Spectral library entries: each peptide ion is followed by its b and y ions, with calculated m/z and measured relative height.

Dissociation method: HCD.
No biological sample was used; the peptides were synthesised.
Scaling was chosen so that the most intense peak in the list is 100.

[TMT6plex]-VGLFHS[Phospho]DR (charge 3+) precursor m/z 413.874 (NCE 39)
175.119	37	y1
290.146	11	y2
297.605	10	y4++
329.239	21	b1
386.260	100	b2
457.144	1	y3
499.344	55	b3
646.413	11	b4

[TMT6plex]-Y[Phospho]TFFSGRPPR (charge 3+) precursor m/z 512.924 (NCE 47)
175.119	86	y1
185.116	6	y3++
263.166	2	y4++
272.172	25	y2
291.677	8	y5++
335.193	12	y6++
369.224	100	y3
408.727	10	y7++
473.200	76	b1
482.262	8	y8++
525.326	2	y4
532.785	11	y9++
574.248	78	b2
582.347	3	y5
584.773	1	b7++
669.379	8	y6
721.316	28	b3
816.448	4	y7
868.384	3	b4
963.516	2	y8
1012.438	1	b6

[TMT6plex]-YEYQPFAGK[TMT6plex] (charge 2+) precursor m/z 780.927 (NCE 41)
376.276	17	y1
393.234	44	b1
433.297	33	y2
504.334	30	y3
522.276	100	b2
651.403	15	y4
685.339	39	b3
748.456	55	y5
813.398	33	b4
876.514	2	y6
910.451	2	b5
1039.577	3	y7
1057.519	4	b6
1128.556	1	b7
1168.620	1	y8

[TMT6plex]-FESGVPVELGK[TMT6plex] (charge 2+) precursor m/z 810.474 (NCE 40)
376.276	25	y1
377.239	34	b1
433.297	47	y2
506.281	39	b2
546.381	36	y3
593.313	28	b3
650.335	100	b4
675.424	23	y4
749.403	57	b5
774.492	5	y5
846.456	5	b6
871.545	61	y6
945.524	6	b7
970.613	2	y7
1027.635	2	y8
1074.567	6	b8
1114.667	3	y9
1187.651	1	b9
1243.710	1	y10

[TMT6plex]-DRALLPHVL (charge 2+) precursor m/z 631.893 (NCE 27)
231.170	2	y2
345.197	2	b1
368.229	3	y3
399.755	2	b5++
448.282	6	b6++
459.798	1	y8++
465.282	15	y4
516.811	80	b7++
566.345	100	b8++
578.366	2	y5
685.419	2	b4
798.503	16	b5
918.588	1	y8
1032.615	3	b7

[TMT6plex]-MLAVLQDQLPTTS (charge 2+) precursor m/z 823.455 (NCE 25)
207.098	8	y2
308.145	2	y3
405.198	100	y4
474.295	2	b2
518.282	7	y5
545.332	6	b3
644.400	21	b4
757.484	15	b5
885.543	8	b6
1000.570	5	b7
1128.628	18	b8
1241.713	60	b9

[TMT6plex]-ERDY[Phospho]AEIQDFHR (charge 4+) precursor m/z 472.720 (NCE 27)
156.593	4	y2++
175.119	7	y1
230.127	24	y3++
287.640	5	y4++
312.178	16	y2
315.674	2	b3++
351.670	4	y5++
408.212	2	y6++
437.189	3	b4++
459.246	17	y3
537.229	100	b6++
571.921	1	b11+++
574.273	37	y4
593.771	41	b7++
657.800	6	b8++
702.332	8	y5
715.314	24	b9++
1073.450	2	b6

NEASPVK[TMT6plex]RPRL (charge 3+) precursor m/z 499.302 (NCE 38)
132.102	8	y1
244.093	68	b2
315.130	21	b3
385.256	22	y3
402.162	8	b4
547.872	32	y7++
591.388	46	y8++
626.906	100	y9++
682.902	32	b10++
691.427	32	y10++

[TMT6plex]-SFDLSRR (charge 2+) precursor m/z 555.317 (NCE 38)
175.119	100	y1
317.202	9	b1
331.220	2	y2
464.271	5	b2
468.261	15	b6++
531.336	11	y4
579.298	56	b3
692.382	9	b4
779.414	10	b5
793.432	2	y6
935.515	17	b6

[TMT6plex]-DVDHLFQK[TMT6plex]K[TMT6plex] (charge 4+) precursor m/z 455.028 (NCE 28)
345.197	3	b1
348.679	44	b4++
367.270	6	y2++
374.586	1	y5+++
376.276	3	y1
405.221	14	b5++
420.273	8	y6+++
431.300	28	y3++
444.266	2	b2
478.756	3	b6++
481.278	2	b8+++
491.638	3	y8+++
504.834	100	y4++
559.292	27	b3
561.376	33	y5++
696.351	13	b4

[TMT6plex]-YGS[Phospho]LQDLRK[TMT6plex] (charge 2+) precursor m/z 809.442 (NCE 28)
376.276	23	y1
393.234	10	b1
450.255	8	b2
501.319	4	y6++
532.377	4	y2
617.253	2	b3
645.461	100	y3
858.396	3	b5
888.546	4	y5
973.423	18	b6
1001.630	14	y6

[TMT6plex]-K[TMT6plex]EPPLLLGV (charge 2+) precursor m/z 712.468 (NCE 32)
175.108	3	y2
288.192	4	y3
401.276	1	y4
455.792	2	b4++
512.334	43	b5++
568.876	100	b6++
587.428	3	b1
611.413	6	y6
625.418	66	b7++
653.929	26	b8++
708.465	8	y7
716.471	12	b2
1023.660	4	b5
1136.744	5	b6

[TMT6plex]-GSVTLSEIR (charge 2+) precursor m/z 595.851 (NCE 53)
175.119	100	y1
287.192	20	b1
288.203	61	y2
374.224	53	b2
473.292	44	b3
504.278	3	y4
574.340	44	b4
617.362	2	y5
687.424	9	b5
718.409	1	y6
774.456	5	b6

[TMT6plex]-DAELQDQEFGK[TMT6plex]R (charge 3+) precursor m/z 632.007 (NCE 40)
175.119	55	y1
266.692	2	y2++
295.203	7	y3++
345.197	71	b1
368.737	64	y4++
416.234	33	b2
433.258	4	y5++
497.288	89	y6++
545.277	100	b3
554.801	4	y7++
589.398	4	y3
618.830	4	y8++
658.361	35	b4
675.372	15	y9++
736.467	7	y4
739.894	3	y10++
775.412	16	y11++
786.419	13	b5
860.451	11	b11++
865.509	3	y5
901.446	34	b6
993.568	6	y6
1029.505	4	b7
1108.595	6	y7
1158.548	4	b8
1236.653	3	y8
1305.616	1	b9
1349.737	2	y9